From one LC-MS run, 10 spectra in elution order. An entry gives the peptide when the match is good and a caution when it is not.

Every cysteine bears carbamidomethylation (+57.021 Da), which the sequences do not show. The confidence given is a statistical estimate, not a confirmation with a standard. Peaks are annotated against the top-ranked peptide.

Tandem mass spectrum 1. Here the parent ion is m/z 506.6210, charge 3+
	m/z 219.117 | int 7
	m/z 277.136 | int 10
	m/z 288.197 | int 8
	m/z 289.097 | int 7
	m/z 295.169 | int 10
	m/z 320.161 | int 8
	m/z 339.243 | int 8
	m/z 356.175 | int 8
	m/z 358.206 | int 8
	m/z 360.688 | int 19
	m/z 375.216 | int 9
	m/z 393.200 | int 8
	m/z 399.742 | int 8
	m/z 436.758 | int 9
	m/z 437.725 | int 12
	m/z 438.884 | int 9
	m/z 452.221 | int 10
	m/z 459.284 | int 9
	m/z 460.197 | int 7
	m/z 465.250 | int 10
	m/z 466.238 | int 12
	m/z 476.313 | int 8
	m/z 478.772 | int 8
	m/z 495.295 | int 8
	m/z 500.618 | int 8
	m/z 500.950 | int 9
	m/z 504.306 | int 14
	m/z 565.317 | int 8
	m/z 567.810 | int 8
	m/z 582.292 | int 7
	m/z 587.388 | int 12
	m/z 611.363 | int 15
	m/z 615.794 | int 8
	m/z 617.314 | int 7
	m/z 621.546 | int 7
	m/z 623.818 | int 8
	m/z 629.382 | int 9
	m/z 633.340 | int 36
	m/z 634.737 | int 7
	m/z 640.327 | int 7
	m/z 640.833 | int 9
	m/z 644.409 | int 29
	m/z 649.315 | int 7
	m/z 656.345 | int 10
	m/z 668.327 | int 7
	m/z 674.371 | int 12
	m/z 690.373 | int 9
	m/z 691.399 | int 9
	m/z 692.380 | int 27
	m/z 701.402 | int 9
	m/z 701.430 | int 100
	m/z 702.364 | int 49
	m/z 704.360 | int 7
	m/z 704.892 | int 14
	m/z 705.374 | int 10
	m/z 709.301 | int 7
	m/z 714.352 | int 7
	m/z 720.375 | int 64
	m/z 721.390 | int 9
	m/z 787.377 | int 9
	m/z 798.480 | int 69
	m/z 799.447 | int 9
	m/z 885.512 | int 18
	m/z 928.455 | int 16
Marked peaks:
587.388 → y(5)
644.409 → y(6) +G
701.430 → y(7) +G
798.480 → y(8) +P
399.742 → y(8)^2+
885.512 → y(9) +S
504.306 → b(4)
633.340 → b(5) +E
720.375 → b(6) +S
360.688 → b(6)^2+
437.725 → b(8)^2+ +PG
466.238 → b(9)^2+ +G
277.136 → b(2)-NH3
702.364 → b(6)-H2O
692.380 → a(6)
500.618 → parent-H2O^3+
500.950 → parent-NH3^3+
Likeliest peptide: HRPIESPGGSVLLR [90%]

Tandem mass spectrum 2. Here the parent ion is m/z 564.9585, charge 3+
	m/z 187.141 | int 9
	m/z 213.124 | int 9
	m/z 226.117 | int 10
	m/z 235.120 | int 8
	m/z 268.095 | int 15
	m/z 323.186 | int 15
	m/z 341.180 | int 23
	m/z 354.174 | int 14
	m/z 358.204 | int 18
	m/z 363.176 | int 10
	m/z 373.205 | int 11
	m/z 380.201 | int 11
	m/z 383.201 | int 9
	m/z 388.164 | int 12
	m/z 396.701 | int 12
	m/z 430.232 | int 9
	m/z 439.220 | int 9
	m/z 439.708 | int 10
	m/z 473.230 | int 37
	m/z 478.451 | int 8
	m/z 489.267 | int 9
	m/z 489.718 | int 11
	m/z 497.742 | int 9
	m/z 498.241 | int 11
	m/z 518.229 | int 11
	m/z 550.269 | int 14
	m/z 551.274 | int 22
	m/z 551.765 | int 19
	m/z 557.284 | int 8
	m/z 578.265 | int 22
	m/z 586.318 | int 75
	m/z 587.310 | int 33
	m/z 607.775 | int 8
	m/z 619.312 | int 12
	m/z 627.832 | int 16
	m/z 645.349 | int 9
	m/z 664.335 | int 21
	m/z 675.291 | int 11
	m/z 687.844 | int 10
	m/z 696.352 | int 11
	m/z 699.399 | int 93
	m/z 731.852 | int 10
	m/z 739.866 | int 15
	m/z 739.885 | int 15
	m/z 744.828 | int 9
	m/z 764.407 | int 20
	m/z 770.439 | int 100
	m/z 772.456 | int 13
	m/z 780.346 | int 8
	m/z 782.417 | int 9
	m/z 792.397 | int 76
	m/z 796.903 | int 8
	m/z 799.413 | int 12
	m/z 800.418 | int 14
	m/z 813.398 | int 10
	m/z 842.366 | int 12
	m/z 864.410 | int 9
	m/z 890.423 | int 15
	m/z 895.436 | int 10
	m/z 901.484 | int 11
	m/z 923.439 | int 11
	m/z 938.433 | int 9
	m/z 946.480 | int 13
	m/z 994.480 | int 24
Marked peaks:
358.204 → y(3) +QT(-18.01)K
473.230 → y(4) +D
586.318 → y(5) +L
699.399 → y(6) +L
770.439 → y(7) +A
901.484 → y(8) +M
627.832 → y(11)^2+ +PQQ
696.352 → y(12)^2+ +H
739.866 → y(13)^2+ +S
664.335 → b(6)
792.397 → b(7) +Q
396.701 → b(7)^2+
923.439 → b(8) +M
994.480 → b(9) +A
497.742 → b(9)^2+
213.124 → y(2)-NH3
341.180 → y(3)-NH3
619.312 → y(11)-NH3^2+
687.844 → y(12)-NH3^2+
187.141 → a(2)
764.407 → a(7)
895.436 → a(8)
226.117 → internal PQ
235.120 → internal HP
354.174 → internal PQQ
363.176 → internal HPQ
388.164 → internal QQM
498.241 → b(9)^2+ iso1
Likeliest peptide: TLSHPQQMALLDQT(-18.01)K [85%]

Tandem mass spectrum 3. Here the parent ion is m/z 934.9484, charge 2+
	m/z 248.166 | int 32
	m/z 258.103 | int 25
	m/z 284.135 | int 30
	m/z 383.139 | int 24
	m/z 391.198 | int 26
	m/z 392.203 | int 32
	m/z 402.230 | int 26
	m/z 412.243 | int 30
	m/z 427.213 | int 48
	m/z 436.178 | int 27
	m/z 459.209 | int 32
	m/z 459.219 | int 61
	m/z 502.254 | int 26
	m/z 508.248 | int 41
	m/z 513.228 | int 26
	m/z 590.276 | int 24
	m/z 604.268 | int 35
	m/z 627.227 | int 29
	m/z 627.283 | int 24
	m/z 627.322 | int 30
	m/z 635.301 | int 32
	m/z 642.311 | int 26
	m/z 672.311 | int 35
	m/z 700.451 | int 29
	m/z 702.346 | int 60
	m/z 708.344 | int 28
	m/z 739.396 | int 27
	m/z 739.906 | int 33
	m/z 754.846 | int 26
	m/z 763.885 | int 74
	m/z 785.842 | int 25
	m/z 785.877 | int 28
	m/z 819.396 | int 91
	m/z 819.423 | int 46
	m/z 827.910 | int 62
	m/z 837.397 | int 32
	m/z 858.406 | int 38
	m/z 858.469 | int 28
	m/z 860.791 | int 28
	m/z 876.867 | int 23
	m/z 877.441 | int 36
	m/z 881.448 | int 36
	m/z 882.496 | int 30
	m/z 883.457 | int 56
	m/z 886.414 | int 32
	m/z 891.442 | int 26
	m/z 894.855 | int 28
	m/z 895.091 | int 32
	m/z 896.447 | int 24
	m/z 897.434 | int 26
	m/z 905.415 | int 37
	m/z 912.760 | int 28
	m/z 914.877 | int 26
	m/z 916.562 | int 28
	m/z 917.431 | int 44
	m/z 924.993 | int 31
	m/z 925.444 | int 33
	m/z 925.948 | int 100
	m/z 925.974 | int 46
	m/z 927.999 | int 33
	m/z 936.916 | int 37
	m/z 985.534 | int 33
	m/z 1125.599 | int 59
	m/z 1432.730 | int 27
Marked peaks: none
Likeliest peptide: none found

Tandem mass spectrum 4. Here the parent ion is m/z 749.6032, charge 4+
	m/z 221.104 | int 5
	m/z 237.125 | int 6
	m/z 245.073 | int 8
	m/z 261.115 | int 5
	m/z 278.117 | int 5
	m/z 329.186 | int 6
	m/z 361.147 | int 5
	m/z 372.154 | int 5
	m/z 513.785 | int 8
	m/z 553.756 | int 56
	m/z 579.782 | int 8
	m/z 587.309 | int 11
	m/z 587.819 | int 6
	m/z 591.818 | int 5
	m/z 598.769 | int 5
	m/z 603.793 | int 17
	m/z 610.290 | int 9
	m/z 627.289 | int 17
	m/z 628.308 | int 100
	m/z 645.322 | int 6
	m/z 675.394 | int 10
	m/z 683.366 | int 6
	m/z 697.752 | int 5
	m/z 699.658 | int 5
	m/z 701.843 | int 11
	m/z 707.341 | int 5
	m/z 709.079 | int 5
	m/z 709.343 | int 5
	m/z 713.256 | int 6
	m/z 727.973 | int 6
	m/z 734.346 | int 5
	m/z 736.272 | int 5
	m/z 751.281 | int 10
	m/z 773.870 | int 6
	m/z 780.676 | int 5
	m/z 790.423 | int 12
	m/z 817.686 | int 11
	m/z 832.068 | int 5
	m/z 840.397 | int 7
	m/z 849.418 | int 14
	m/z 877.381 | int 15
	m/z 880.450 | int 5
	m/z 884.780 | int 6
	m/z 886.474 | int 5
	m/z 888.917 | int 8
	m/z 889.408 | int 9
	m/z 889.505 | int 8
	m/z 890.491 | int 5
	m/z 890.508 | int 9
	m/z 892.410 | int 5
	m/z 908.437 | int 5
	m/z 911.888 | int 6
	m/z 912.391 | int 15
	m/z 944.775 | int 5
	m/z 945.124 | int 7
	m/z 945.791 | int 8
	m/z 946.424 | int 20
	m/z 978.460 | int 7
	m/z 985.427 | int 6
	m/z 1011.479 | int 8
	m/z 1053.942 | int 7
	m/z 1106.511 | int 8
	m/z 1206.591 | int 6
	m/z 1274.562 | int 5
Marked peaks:
675.394 → y(6)
790.423 → y(7) +D
889.505 → y(8) +V
513.785 → y(9)^2+ +H
587.309 → y(10)^2+ +F
709.343 → y(12)^2+ +ED
773.870 → y(13)^2+ +E
888.917 → y(15)^2+ +TE
946.424 → y(16)^2+ +D
877.381 → b(6)
610.290 → b(9)^2+ +VKD
911.888 → b(14)^2+
985.427 → b(15)^2+ +F
1053.942 → b(16)^2+ +H
1274.562 → b(20)^2+
Likeliest peptide: W(+31.99)ERPFEVKDTEEEDFHVDQVTTVK [35%]

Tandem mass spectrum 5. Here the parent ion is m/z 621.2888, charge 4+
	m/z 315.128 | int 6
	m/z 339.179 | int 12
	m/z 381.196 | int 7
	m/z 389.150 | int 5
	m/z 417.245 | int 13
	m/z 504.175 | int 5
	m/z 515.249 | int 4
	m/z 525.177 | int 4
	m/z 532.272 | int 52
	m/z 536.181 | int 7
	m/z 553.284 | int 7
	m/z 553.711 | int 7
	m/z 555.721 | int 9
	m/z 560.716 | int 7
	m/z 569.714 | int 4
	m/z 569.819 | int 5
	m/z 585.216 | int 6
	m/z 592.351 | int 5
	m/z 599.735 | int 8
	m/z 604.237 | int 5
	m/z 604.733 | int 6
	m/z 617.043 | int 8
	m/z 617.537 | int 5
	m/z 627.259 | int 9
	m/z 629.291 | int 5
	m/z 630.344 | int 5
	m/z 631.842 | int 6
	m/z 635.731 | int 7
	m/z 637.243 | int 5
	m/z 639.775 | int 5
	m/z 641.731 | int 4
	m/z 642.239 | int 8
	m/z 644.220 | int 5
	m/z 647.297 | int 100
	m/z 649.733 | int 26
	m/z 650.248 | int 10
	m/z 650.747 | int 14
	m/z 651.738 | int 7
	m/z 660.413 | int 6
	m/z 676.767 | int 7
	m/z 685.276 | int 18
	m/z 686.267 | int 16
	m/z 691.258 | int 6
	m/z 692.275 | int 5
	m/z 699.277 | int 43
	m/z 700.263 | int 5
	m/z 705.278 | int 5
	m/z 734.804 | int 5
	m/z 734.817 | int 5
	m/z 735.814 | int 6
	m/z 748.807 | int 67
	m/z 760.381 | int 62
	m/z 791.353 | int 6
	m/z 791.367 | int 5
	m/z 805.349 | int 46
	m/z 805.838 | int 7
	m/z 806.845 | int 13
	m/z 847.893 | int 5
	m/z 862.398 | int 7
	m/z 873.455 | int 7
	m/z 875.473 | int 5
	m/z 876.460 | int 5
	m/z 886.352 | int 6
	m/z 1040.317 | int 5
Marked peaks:
417.245 → y(3) +LER
532.272 → y(4) +D
647.297 → y(5) +D
760.381 → y(6) +L
873.455 → y(7) +L
627.259 → b(5)
886.352 → b(7) +VC
649.733 → b(10)^2+ +DHC
699.277 → b(11)^2+ +V
748.807 → b(12)^2+ +V
805.349 → b(13)^2+ +L
515.249 → y(4)-NH3
629.291 → y(5)-H2O
560.716 → b(9)-H2O^2+
617.043 → parent-NH3^4+
389.150 → internal CEV
504.175 → internal EVCD
Likeliest peptide: SIHCEVCDHCVVLLLDDLER [99%]

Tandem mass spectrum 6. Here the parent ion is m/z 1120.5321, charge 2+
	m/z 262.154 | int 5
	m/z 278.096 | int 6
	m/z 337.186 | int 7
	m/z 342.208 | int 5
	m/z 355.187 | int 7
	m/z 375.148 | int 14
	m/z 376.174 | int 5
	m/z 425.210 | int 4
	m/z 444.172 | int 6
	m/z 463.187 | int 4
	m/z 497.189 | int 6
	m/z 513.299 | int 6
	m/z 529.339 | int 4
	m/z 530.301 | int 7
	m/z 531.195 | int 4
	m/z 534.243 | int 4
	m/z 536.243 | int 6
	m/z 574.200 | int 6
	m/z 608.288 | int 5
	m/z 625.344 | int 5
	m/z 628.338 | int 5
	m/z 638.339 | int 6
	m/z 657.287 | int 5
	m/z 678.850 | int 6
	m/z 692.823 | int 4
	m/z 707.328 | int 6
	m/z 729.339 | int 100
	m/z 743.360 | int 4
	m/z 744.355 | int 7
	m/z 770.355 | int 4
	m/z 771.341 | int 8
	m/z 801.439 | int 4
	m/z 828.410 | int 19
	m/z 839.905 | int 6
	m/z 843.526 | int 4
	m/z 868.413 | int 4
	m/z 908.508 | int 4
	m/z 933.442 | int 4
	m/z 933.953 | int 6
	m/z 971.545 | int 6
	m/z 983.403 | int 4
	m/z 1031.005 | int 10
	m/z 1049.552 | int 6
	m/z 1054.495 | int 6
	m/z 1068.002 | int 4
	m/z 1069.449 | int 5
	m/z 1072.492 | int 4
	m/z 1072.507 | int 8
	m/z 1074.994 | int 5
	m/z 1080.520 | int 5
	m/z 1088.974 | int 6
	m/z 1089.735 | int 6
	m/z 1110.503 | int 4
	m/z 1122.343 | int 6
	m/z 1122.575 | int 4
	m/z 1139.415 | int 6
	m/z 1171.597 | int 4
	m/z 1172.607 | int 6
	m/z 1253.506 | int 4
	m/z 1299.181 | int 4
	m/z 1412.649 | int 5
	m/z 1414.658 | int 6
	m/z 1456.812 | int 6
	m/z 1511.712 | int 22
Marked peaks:
278.096 → y(3) +SGD
375.148 → y(4) +P
729.339 → y(8)
828.410 → y(9) +V
1171.597 → y(12) +PFV
770.355 → b(6)
1069.449 → b(9) +PDS
657.287 → b(11)^2+ +PF
1412.649 → b(12) +V
1511.712 → b(13) +V
933.442 → b(17)^2+
444.172 → y(5)-H2O
Likeliest peptide: FNEEHIPDSPFVVPVASPSGD [90%]

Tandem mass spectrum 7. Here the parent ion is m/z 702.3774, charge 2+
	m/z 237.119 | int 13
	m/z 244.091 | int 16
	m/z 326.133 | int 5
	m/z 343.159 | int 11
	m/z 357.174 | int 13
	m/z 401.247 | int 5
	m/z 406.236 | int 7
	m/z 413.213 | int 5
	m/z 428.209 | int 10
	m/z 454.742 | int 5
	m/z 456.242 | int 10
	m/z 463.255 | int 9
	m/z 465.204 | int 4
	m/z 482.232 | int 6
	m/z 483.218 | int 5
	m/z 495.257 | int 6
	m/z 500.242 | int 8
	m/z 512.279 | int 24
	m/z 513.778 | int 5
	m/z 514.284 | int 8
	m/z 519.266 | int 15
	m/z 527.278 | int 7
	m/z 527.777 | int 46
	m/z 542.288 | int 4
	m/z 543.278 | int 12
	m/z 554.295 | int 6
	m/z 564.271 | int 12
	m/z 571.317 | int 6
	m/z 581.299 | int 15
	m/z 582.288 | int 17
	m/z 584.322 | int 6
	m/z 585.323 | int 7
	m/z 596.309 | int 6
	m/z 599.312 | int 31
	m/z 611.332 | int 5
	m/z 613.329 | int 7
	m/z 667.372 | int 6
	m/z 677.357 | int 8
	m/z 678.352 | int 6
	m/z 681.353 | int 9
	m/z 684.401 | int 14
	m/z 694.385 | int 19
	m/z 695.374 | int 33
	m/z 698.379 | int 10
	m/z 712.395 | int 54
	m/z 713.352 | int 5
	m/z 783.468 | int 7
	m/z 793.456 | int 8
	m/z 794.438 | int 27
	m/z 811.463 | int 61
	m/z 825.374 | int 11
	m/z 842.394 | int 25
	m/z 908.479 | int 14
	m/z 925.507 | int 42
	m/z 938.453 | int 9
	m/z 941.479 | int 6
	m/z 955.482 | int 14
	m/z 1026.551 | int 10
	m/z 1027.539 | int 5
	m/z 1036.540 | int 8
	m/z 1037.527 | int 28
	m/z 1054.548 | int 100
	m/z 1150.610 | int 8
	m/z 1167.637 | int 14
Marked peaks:
237.119 → y(2) +AF
512.279 → b(5)
599.312 → b(6) +S
712.395 → b(7) +L
811.463 → b(8) +V
925.507 → b(9) +N
1054.548 → b(10) +E
1167.637 → b(11) +L
495.257 → b(5)-NH3
581.299 → b(6)-H2O
582.288 → b(6)-NH3
694.385 → b(7)-H2O
695.374 → b(7)-NH3
793.456 → b(8)-H2O
794.438 → b(8)-NH3
908.479 → b(9)-NH3
1036.540 → b(10)-H2O
1037.527 → b(10)-NH3
1150.610 → b(11)-NH3
571.317 → a(6)
684.401 → a(7)
783.468 → a(8)
1026.551 → a(10)
244.091 → internal NE
343.159 → internal VNE
357.174 → internal NEL
413.213 → internal IGNQ
428.209 → internal NELA
456.242 → internal LVNE
Likeliest peptide: VIGNQSLVNELAF [99%]

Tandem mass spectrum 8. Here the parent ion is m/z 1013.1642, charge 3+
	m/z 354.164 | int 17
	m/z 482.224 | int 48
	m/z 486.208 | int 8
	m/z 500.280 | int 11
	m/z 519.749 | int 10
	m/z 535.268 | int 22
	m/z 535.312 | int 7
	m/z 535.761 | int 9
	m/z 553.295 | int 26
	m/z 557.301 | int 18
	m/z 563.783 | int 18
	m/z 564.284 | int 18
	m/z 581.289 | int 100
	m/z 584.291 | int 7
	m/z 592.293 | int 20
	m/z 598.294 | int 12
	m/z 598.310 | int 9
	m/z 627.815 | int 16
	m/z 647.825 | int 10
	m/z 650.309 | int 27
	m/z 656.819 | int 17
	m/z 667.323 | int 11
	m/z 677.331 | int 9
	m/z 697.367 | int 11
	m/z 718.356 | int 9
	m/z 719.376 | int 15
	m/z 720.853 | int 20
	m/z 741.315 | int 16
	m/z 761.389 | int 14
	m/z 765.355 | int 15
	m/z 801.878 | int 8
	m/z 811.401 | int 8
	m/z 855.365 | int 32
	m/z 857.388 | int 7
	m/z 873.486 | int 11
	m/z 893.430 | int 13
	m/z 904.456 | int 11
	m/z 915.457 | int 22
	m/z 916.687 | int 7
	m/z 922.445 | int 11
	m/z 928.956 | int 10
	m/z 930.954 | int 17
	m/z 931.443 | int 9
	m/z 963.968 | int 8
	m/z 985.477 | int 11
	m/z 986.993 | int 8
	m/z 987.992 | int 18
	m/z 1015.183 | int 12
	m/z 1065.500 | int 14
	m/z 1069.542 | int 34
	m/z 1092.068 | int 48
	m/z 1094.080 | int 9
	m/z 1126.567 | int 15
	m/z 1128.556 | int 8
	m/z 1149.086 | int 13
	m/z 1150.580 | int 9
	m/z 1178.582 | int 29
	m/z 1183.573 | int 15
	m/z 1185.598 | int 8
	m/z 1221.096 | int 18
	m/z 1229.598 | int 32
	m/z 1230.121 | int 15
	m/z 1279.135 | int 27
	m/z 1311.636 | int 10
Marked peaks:
500.280 → y(5)
557.301 → y(6) +G
761.389 → y(8) +GF
915.457 → y(10) +PG
1069.542 → y(12) +PG
535.268 → y(12)^2+
1126.567 → y(13) +G
563.783 → y(13)^2+
1183.573 → y(14) +G
592.293 → y(14)^2+
627.815 → y(15)^2+ +A
1311.636 → y(16) +G
801.878 → y(18)^2+ +YQ
986.993 → y(22)^2+
1092.068 → y(24)^2+ +PI
1149.086 → y(25)^2+ +N
354.164 → b(3) +(-18.01)-ELE
482.224 → b(4) +Q
581.289 → b(5) +V
741.315 → b(6) +C
855.365 → b(7) +N
1065.500 → b(9) +PI
1178.582 → b(10) +I
553.295 → a(5)
1150.580 → a(10)
564.284 → y(13)^2+ iso1
Likeliest peptide: (-18.01)-ELEQVCNPIISGLYQGAGGPGPGGFGAQGPK [75%]

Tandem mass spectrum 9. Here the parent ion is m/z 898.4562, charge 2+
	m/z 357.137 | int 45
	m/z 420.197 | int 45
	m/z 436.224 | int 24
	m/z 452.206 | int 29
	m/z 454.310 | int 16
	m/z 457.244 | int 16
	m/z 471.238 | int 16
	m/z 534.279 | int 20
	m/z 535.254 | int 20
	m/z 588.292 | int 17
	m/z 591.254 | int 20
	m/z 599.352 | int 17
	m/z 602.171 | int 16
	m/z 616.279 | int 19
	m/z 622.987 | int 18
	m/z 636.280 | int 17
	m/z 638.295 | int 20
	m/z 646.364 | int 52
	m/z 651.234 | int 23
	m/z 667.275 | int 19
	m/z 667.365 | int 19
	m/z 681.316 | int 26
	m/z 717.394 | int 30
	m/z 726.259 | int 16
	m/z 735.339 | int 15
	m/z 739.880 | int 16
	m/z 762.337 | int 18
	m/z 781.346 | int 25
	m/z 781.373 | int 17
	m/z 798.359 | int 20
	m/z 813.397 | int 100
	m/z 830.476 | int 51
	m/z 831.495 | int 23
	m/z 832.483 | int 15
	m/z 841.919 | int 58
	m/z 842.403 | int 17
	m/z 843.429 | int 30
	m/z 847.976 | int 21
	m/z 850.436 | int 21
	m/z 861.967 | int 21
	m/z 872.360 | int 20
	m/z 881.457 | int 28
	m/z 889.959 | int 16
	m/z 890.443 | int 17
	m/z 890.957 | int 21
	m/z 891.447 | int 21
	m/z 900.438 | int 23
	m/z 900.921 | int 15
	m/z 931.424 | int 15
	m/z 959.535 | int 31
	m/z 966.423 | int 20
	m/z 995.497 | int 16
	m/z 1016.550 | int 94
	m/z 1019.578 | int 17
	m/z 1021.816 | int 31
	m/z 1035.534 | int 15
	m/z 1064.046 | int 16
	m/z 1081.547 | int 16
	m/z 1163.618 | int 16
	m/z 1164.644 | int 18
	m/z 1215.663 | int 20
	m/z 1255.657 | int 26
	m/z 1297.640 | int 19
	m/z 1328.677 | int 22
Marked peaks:
420.197 → y(3) +MNR
646.364 → y(5) +LL
717.394 → y(6) +A
830.476 → y(7) +I
959.535 → y(8) +E
1016.550 → y(9) +G
1163.618 → y(10) +F
813.397 → y(14)^2+
841.919 → y(15)^2+ +G
966.423 → b(9)
452.206 → b(5)-H2O
762.337 → b(7)-H2O
889.959 → parent-NH3^2+
357.137 → internal GPSD
Likeliest peptide: LGPSDYFGEIALLMNR [99%]

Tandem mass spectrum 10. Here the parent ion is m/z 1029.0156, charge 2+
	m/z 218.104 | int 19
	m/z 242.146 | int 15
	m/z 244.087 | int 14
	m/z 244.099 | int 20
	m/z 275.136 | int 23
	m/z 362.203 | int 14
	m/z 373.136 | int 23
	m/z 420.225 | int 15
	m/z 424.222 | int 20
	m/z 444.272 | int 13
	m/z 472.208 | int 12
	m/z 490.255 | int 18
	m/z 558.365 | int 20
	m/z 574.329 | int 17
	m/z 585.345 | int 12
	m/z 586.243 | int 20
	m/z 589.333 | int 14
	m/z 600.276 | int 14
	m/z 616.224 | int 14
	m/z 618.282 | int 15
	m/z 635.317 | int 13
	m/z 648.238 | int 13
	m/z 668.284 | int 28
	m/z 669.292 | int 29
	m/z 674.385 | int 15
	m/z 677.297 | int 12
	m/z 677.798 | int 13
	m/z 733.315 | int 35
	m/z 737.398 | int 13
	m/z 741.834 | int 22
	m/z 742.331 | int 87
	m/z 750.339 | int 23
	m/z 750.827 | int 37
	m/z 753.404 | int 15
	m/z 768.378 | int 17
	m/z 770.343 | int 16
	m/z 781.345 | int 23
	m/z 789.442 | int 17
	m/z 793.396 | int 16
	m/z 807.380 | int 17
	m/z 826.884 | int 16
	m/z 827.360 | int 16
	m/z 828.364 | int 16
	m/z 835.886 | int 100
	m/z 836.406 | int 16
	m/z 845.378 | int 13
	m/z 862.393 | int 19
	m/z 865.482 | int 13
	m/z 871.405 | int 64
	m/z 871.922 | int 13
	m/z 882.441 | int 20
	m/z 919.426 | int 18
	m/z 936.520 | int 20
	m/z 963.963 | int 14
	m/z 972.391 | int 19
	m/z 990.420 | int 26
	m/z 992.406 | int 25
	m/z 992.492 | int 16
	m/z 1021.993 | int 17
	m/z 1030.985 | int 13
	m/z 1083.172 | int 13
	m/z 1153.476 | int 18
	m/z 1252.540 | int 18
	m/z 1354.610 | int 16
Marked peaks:
373.136 → b(3) +DQE
472.208 → b(4) +V
586.243 → b(5) +N
733.315 → b(6) +F
990.420 → b(8) +QE
1153.476 → b(9) +Y
1252.540 → b(10) +V
972.391 → b(8)-H2O
Likeliest peptide: DQEVNFQEYVTFLGALAL [85%]

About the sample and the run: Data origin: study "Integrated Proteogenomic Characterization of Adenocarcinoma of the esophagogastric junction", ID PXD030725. Taxonomy: Homo sapiens. Proteomic and phosphoproteomic profiling of esophagogastric junction adenocarcinoma tumors and paired normal adjacent tissues from patients. The design supports tumor versus normal adjacent tissue comparisons and comparison of proteomic subtypes among tumors. Sample conditions: material: esophagogastric junction tissue. Digest: trypsin. Acquisition was done on autoflex.